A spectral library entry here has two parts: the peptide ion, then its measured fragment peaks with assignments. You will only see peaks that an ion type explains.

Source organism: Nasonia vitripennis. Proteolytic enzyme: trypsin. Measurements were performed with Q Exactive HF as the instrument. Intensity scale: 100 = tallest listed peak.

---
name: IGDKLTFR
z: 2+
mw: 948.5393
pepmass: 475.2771
mzs: [84.081, 86.097, 88.039, 120.081, 129.113, 143.118, 171.112, 175.118, 199.106, 244.128, 286.137, 301.151, 322.182, 324.194, 332.710, 390.222, 396.220, 409.723, 414.231, 418.734, 423.234, 466.263, 509.301, 527.311, 536.318, 664.416, 779.441, 836.462]
intensities: [18, 100, 1, 7, 2, 5, 7, 13, 3, 5, 4, 2, 3, 4, 10, 9, 2, 3, 4, 36, 17, 4, 1, 2, 26, 8, 5, 11]
label: ["imm. K-17", "imm. L/I", "imm. D", "imm. F", "imm. R", "a2", "b2", "y1", "b4-17^2+", "internal DK", "b3", "internal GDK", "y2", "y5-17^2+", "y5^2+", "y6^2+", "b4-18", "y7-18^2+", "b4", "y7^2+", "y3", "p-18^2+", "b5-18", "b5", "y4", "y5", "y6", "y7"]
Probability: 99%

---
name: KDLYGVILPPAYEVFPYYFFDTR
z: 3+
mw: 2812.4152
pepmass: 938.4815
mzs: [199.180, 227.175, 261.123, 266.149, 276.166, 293.113, 357.213, 424.186, 429.212, 461.203, 500.294, 538.261, 554.756, 558.254, 584.338, 628.288, 657.320, 665.874, 676.366, 685.326, 730.397, 789.451, 833.352, 848.392, 874.542, 902.533, 956.448, 956.946, 999.592, 1011.455, 1108.507, 1167.676, 1255.577, 1330.750, 1354.652, 1459.785, 1558.836, 1646.754, 1705.914]
intensities: [2, 3, 5, 7, 28, 7, 3, 3, 4, 2, 3, 4, 8, 24, 3, 4, 8, 4, 8, 10, 6, 14, 3, 14, 3, 52, 7, 9, 4, 13, 100, 19, 38, 5, 9, 11, 5, 3, 5]
label: ["internal IL-28", "internal IL", "y4-17^2+", "internal PPA", "y2", "internal YE", "b3", "internal PYY", "internal PPAY", "internal PAYE", "b9^2+", "y4", "y8^2+", "internal PPAYE", "b11^2+", "y9^2+", "internal PPAYEV", "b12^2+", "b6", "y5", "b13^2+", "b7", "internal PYYFFD", "y6", "a8", "b8", "y15^2+", "y15^2+ M+1", "b9", "y7", "y8", "b11", "y9", "b12", "y10", "b13", "b14", "y12", "b15"]
Probability: 99%

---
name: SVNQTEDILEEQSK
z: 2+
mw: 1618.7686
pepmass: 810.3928
mzs: [129.102, 130.086, 147.113, 159.113, 187.107, 214.118, 234.145, 243.108, 259.092, 301.150, 344.194, 345.177, 362.203, 429.204, 473.237, 491.245, 512.244, 513.234, 530.256, 602.275, 620.287, 651.313, 708.329, 733.372, 757.306, 774.331, 846.457, 869.397, 961.484, 1090.522, 1173.565, 1191.572, 1301.620, 1302.604, 1319.634, 1416.652, 1433.672]
intensities: [14, 6, 10, 81, 35, 8, 24, 59, 7, 21, 8, 10, 17, 19, 14, 40, 5, 7, 12, 8, 53, 5, 12, 68, 6, 5, 30, 5, 55, 73, 11, 100, 8, 13, 13, 8, 18]
label: ["y1-18", "y1-17", "y1", "a2", "b2", "internal VN", "y2", "internal NQ", "internal EE", "b3", "y3-18", "y3-17", "y3", "b4", "y4-18", "y4", "b5-18", "b5-17", "b5", "y5-18", "y5", "y11-18^2+", "y12-18^2+", "y6", "b7-17", "b7", "y7", "b8-18", "y8", "y9", "y10-18", "y10", "y11-18", "y11-17", "y11", "y12-17", "y12"]
Probability: 99%